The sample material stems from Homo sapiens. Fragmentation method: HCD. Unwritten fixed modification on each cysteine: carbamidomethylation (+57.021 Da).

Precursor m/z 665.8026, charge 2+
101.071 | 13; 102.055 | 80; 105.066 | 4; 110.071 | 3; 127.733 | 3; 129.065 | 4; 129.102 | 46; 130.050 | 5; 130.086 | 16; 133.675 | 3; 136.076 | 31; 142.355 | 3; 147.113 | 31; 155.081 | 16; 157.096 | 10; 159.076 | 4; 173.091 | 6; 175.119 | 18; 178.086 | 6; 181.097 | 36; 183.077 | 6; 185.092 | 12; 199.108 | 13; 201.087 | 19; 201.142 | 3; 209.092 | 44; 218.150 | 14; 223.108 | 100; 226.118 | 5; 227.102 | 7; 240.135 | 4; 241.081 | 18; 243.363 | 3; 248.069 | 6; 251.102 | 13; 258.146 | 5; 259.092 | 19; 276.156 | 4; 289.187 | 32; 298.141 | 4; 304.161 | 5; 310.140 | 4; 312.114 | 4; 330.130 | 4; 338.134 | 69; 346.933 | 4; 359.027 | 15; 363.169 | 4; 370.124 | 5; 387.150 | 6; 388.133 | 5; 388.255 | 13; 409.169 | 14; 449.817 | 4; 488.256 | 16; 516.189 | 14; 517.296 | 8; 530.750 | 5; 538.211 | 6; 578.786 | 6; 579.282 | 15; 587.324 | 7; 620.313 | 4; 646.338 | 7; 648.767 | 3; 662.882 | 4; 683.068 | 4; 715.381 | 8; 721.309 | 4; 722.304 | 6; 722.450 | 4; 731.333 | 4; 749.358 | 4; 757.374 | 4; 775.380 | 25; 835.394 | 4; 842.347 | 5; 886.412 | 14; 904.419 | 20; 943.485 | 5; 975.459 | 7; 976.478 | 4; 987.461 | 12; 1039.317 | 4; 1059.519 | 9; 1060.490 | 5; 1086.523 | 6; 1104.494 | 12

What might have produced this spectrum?
* EPEAEEEEVAAK	almost certain, 99%

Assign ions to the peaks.
102.055: a1, 129.102: y1-H2O, 130.086: y1-NH3, 147.113: y1, 173.091: int EA-CO, 183.077: int EA-H2O, 199.108: a2, 201.087: int EA, 209.092: b2-H2O, 218.150: y2, 227.102: b2, 241.081: int EE-H2O, 259.092: int EE, 289.187: y3, 298.141: int PEA, 330.130: int EAE, 338.134: b3-H2O, 370.124: int EEE-H2O, 388.133: int EEE, 388.255: y4, 409.169: b4-H2O, 517.296: y5, 538.211: b5-H2O, 646.338: y6, 757.374: y7-H2O, 775.380: y7, 886.412: y8-H2O, 904.419: y8, 975.459: y9, 1104.494: y10

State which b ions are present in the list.
b2.

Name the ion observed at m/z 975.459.
The identity of the m/z 975.459 peak is y9: the last 9 residues (AEEEEVAAK), charge 1+.